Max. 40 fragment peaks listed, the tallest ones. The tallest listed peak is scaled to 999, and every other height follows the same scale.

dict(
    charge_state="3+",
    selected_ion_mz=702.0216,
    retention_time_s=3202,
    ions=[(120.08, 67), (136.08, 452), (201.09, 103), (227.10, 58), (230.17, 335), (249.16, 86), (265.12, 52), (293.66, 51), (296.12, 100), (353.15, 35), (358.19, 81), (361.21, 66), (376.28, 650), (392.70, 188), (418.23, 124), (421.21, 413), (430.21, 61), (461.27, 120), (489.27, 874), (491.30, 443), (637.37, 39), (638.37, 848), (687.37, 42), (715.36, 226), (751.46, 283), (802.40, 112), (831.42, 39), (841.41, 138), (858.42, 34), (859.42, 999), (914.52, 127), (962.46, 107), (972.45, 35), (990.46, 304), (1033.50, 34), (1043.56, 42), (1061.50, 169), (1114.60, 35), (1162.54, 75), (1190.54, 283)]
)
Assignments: 376.28 is y1; 491.30 is y2; 638.37 is y3; 751.46 is y4; 914.52 is y5; 1043.56 is y6; 1114.60 is y7; 361.21 is b1; 418.23 is b2; 489.27 is b3; 715.36 is b5; 802.40 is b6; 859.42 is b7; 990.46 is b8; 1061.50 is b9; 1190.54 is b10; 841.41 is b7-H2O; 972.45 is b8-H2O; 461.27 is a3; 687.37 is a5; 831.42 is a7; 962.46 is a8; 1033.50 is a9; 1162.54 is a10; 201.09 is int AE; 227.10 is int PE; 120.08 is imm. F; 136.08 is imm. Y; 230.17 is whole tag
Top hit: [+229.1629]-MGAPESGMAEYLFDK[+229.1629]
Reliability: high, 99%
Monoisotopic mass: 2103.0422 Da
Matched intensity: 86%
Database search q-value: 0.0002

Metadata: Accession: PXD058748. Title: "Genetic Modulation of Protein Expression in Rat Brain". Sample origin: Rattus norvegicus. Experimental condition: material: whole brain. Digestion protease: trypsin. MS2 spectra: HCD, acquired on Orbitrap Fusion.